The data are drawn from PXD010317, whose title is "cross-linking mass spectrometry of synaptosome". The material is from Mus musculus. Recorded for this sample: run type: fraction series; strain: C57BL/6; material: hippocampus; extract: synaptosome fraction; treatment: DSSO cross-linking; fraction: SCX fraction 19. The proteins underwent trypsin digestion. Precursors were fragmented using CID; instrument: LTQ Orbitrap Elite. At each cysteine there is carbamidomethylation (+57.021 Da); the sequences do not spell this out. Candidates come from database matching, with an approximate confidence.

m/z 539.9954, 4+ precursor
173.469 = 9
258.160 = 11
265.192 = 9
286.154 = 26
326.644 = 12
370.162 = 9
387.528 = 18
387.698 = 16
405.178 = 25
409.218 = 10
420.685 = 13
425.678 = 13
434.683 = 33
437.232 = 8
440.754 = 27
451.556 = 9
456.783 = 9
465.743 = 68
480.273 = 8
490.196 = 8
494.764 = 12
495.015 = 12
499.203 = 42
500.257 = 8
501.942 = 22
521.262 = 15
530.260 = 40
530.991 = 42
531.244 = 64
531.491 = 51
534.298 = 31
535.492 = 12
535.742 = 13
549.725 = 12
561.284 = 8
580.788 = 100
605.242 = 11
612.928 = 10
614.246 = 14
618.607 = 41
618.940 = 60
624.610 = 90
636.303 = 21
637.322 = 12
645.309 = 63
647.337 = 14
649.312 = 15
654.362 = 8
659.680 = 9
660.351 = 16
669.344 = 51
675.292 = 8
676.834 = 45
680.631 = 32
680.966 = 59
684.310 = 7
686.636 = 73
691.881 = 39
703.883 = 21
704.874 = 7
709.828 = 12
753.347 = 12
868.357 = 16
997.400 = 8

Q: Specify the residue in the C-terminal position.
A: Arginine, i.e. R.

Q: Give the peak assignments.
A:
258.160 → a2
286.154 → b2
326.644 → b5 2+
370.162 → b6 2+
387.528 → y10 3+
387.698 → y6 2+
409.218 → y3
425.678 → b7-H2O 2+
434.683 → b7 2+
437.232 → y7 2+
465.743 → y8 2+
490.196 → b8-H2O 2+
499.203 → b8 2+
521.262 → y9-H2O 2+
530.260 → y9 2+
535.492 → prec-H2O 4+
535.742 → prec-NH3 4+
549.725 → b9 2+
580.788 → y10 2+
605.242 → b10-H2O 2+
614.246 → b10 2+
624.610 → y16 3+
636.303 → y11-H2O 2+
645.309 → y11 2+
686.636 → y17 3+
709.828 → y12 2+
753.347 → y13 2+
868.357 → b7
997.400 → b8

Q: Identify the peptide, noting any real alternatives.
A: VWNHDSEETEGVHEVFSR
Estimated confidence: 99%

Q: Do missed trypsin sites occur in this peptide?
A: None present.

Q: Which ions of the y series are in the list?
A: y3, y6, y7, y8, y9, y10, y11, y12, y13, y16 and y17.

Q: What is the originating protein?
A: Heat shock protein 105 kDa (Hsph1, Q61699), residues 405 to 422.